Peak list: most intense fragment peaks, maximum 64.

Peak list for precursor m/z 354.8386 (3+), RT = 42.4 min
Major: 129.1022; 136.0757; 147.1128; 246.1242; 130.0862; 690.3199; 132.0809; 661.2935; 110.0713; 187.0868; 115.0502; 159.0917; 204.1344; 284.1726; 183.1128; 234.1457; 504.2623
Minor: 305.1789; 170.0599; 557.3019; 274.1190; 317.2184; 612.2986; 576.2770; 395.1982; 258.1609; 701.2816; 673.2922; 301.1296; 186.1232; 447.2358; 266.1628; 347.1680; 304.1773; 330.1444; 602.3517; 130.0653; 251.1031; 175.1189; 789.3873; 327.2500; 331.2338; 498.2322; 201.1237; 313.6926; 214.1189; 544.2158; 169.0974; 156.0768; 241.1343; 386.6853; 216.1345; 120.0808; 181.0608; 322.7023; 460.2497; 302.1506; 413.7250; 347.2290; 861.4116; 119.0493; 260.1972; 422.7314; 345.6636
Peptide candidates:
- SWVNEYHK 99%
PTMs: none | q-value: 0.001 | Neutral mass: 1061.494 Da | Order not shown by the fragments: S1-W2
Assignments: 147.11: y1, 284.17: y2, 447.24: y3, 576.28: y4, 690.32: y5, 345.66: y5++, 789.39: y6, 395.20: y6++, 274.12: b2, 129.10: y1-H2O, 130.09: y1-NH3, 266.16: y2-H2O, 673.29: y5-NH3, 386.69: y6-NH3++, 246.12: a2, 544.22: NEYH internal, 110.07: imm(H), 136.08: imm(Y), 159.09: imm(W)

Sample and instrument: Peptides were produced with trypsin as the protease. Note that the data were acquired on Orbitrap Exploris 480 with HCD fragmentation.